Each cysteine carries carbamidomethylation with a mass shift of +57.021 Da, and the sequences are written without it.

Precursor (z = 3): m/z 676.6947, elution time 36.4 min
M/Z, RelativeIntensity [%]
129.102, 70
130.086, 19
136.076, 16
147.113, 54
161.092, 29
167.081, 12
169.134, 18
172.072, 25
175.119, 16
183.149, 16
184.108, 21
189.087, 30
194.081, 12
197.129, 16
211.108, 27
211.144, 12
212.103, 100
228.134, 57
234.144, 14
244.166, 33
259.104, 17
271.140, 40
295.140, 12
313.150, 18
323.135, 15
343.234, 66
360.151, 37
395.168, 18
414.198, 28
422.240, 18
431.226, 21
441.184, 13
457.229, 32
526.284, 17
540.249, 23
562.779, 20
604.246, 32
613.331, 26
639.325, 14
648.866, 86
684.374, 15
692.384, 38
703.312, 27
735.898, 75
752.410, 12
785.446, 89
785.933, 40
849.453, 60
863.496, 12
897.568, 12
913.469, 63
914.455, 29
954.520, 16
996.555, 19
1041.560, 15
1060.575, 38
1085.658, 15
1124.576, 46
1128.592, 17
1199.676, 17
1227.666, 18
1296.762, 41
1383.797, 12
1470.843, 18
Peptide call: TSNGVVSSPNSTSRPTLPVK, very strong, 99%
Modified residues: none | Theoretical neutral mass: 2027.0647 Da | Mass error: -1.2 ppm | Share of listed intensity explained: 31% | Bond coverage: 8 of 19 | Protein: SUZ RNA-binding domain-containing (SZRD1, Q7Z422) | Location: 67-86 | Protein's organism: Homo sapiens | Precursor neutral mass: 2027.062 Da | Stretches of unproven order: T1-S2, N3-G4, N10-L17, P18-V19
Fragment assignments:
- y1-H2O, 129.102
- y1-NH3, 130.086
- y1, 147.113
- a2, 161.092
- b2, 189.087
- internal SNG, 259.104
- internal NGV, 271.140
- y3, 343.234
- b4, 360.151
- y12(2+), 648.866
- y13(2+), 692.384
- y14(2+), 735.898
- y11, 1199.676

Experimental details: Sample organism: Homo sapiens. Experimental condition: clinical group: histologically normal; time: fetal; material: gut; extract: basic reversed-phase peptide fractionation; method: basic reversed-phase fractionation, LTQ Orbitrap Elite; fraction: 01. Peptides were fragmented with HCD.